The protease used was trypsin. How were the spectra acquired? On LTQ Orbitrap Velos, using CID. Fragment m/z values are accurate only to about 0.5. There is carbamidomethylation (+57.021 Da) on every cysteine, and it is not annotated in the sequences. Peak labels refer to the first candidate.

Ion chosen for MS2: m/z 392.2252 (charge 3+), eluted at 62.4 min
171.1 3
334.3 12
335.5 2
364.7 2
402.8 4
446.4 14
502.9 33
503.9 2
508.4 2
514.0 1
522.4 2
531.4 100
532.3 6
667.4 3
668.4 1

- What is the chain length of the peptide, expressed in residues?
  10 residues in total.

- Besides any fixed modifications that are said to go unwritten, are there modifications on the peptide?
  No, none to report.

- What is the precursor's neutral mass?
  1173.654 Da, from (m/z − 1.00728) × 3.

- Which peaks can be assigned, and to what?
  y5 667.4 | y5 2+ 334.3 | y6 2+ +H 402.8 | y7 2+ +S 446.4 | y8 2+ +I 502.9 | y9 2+ +G 531.4 | b2 +LG 171.1 | b5 +ISH 508.4 | y5 iso1 668.4

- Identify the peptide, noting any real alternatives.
  - LGISHPFLYK | 0.99

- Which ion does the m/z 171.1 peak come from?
  m/z 171.1 = b2; the first 2 residues (LG), charge 1+.

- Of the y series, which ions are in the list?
  y5, y6, y7, y8 and y9.

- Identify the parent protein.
  Alanine--tRNA ligase (alaS, Q601M2, Mesomycoplasma hyopneumoniae), residues 325 to 334.